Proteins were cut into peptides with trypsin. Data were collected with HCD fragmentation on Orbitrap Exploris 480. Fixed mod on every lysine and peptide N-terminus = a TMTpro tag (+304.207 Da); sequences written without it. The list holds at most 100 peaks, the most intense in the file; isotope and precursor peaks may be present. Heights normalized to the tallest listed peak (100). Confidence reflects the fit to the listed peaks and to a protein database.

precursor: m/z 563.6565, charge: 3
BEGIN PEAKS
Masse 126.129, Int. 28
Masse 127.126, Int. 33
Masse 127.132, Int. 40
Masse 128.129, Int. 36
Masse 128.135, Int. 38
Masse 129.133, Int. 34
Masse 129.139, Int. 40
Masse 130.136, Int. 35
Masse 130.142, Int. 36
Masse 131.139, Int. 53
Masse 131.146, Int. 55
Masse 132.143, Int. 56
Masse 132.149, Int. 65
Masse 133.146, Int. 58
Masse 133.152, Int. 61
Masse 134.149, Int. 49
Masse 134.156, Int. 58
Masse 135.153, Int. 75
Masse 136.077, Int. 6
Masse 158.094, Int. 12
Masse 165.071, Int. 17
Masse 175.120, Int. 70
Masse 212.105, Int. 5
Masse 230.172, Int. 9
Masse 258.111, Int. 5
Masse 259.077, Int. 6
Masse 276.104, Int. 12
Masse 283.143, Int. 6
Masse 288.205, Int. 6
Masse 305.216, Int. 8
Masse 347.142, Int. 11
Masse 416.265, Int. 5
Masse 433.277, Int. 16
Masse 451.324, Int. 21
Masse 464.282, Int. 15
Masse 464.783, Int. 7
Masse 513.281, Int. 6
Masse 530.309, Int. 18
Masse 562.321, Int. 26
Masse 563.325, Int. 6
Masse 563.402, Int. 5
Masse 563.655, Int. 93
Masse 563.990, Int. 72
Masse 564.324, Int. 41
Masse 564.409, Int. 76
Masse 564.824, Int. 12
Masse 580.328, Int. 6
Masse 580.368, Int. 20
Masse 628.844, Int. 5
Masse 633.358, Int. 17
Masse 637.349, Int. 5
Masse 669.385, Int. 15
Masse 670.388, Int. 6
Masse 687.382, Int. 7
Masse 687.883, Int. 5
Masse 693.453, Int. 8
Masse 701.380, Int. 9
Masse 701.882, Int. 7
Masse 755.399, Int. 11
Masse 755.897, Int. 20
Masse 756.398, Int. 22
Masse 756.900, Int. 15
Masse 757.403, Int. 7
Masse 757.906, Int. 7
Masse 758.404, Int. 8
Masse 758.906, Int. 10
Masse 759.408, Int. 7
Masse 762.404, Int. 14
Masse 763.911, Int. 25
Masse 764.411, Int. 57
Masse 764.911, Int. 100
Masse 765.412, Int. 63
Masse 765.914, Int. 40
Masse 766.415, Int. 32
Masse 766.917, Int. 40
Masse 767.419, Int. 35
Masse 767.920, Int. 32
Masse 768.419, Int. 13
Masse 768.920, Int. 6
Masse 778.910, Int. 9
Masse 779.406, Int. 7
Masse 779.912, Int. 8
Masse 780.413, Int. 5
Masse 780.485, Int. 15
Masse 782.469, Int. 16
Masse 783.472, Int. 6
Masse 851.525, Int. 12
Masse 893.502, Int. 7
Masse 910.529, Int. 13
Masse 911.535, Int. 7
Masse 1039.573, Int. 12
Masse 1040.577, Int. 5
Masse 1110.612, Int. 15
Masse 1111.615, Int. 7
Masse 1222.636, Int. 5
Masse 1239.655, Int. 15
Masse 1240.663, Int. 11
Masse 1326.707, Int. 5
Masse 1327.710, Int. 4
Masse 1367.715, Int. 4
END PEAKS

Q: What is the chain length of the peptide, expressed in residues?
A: It contains 11 residues.

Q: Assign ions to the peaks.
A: 126.13 tag reporter; 127.13 tag reporter; 127.13 tag reporter; 128.13 tag reporter; 128.14 tag reporter; 129.13 tag reporter; 129.14 tag reporter; 130.14 tag reporter; 130.14 tag reporter; 131.14 tag reporter; 131.15 tag reporter; 132.14 tag reporter; 132.15 tag reporter; 133.15 tag reporter; 133.15 tag reporter; 134.15 tag reporter; 134.16 tag reporter; 135.15 tag reporter; 158.09 y1-NH3; 175.12 y1; 288.21 y2; 305.22 cleaved tag; 416.27 y3; 433.28 b1; 464.28 y7(2+); 464.78 y7(2+) 13C; 513.28 y4-NH3; 530.31 y4; 563.66 parent(3+); 563.99 parent(3+) 13C; 564.32 parent(3+) 13C2; 580.33 b7(2+); 628.84 y10(2+); 633.36 b3; 637.35 b8(2+); 669.39 y5-NH3; 670.39 y5-NH3 13C; 701.38 b9(2+); 701.88 b9(2+) 13C; 762.40 b4; 782.47 y6-NH3; 783.47 y6-NH3 13C; 910.53 y7-NH3; 911.54 y7-NH3 13C; 1039.57 y8-NH3; 1040.58 y8-NH3 13C; 1110.61 y9-NH3; 1111.62 y9-NH3 13C; 1239.66 y10-NH3; 1240.66 y10-NH3 13C

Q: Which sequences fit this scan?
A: QEAEQLRNQIR
Match confidence: 0.99

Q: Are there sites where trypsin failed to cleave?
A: The enzyme failed to cut after R7, giving a count of 1.

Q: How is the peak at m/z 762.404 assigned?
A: m/z 762.404 is labelled b4, which refers to the first 4 residues (QEAE), charge 1+.

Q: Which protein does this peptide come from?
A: Guanine nucleotide-binding protein G(I)/G(S)/G(T) subunit beta-2 (Gnb2, P62880), residues 9 to 19.

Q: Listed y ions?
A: y1, y2, y3, y4, y7 and y10.